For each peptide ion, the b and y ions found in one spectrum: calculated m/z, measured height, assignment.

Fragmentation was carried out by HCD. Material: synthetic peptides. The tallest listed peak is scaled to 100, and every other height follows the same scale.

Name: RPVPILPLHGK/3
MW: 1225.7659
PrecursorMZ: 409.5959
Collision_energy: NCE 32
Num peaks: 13
204.134 10 y2
225.645 10 b4(2+)
254.161 7 b2
276.169 17 y5(2+)
332.711 1 y6(2+)
341.193 51 y3
353.230 92 b3
450.282 5 b4
454.277 12 y4
551.330 67 y5
563.366 100 b5
664.414 10 y6
676.450 9 b6

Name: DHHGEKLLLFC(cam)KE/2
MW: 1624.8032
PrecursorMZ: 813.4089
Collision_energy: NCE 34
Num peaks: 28
148.060 9 y1
253.093 100 b2
276.155 59 y2
390.152 37 b3
409.201 2 b7(2+)
436.186 52 y3
447.173 6 b4
465.743 6 b8(2+)
522.285 4 b9(2+)
576.216 17 b5
583.254 28 y4
595.819 4 b10(2+)
675.835 4 b11(2+)
687.366 37 y11(2+)
696.339 15 y5
704.311 10 b6
739.882 8 b12(2+)
755.895 20 y12(2+)
809.423 8 y6
817.395 10 b7
922.507 4 y7
930.479 16 b8
1043.563 15 b9
1050.602 3 y8
1190.632 12 b10
1236.666 18 y10
1350.662 3 b11
1373.725 9 y11

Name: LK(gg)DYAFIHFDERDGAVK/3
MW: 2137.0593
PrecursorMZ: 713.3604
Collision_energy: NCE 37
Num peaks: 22
147.113 65 y1
246.181 8 y2
356.229 15 b2
374.240 18 y4
387.709 13 y7(2+)
471.256 19 b3
489.267 11 y5
587.286 69 y10(2+)
643.828 12 y11(2+)
645.368 14 y6
705.357 12 b5
752.881 19 y13(2+)
774.410 80 y7
834.412 19 y14(2+)
852.425 17 b6
889.437 39 y8
891.926 25 y15(2+)
965.509 12 b7
1036.506 90 y9
1173.565 100 y10
1286.649 25 y11
1433.717 15 y12

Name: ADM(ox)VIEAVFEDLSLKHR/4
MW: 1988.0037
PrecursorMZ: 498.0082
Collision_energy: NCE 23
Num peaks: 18
175.119 1 y1
312.178 2 y2
334.107 3 b3
377.240 2 y6(2+)
382.208 14 y9(3+)
415.231 7 y10(3+)
433.175 7 b4
434.754 5 y7(2+)
499.275 20 y8(2+)
546.259 6 b5
572.809 100 y9(2+)
622.343 18 y10(2+)
640.389 2 y5
657.862 16 y11(2+)
675.302 11 b6
722.383 5 y12(2+)
746.339 23 b7
845.407 3 b8

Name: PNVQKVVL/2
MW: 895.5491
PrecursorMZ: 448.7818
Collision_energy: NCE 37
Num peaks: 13
132.102 22 y1
212.103 100 b2
231.170 22 y2
311.171 53 b3
333.700 14 b6(2+)
383.235 2 b7(2+)
439.230 36 b4
458.334 11 y4
567.325 26 b5
586.392 2 y5
666.393 17 b6
685.461 1 y6
765.462 2 b7

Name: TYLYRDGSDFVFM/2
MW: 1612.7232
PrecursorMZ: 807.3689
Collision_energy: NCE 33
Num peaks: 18
150.058 26 y1
265.118 21 b2
297.127 100 y2
378.202 6 b3
396.195 1 y3
536.241 8 b9(2+)
609.775 3 b10(2+)
697.367 4 b5
812.394 4 b6
869.415 1 b7
956.447 2 b8
1071.474 77 b9
1073.472 2 y9
1218.543 60 b10
1236.535 5 y10
1317.611 51 b11
1349.620 6 y11
1464.679 3 b12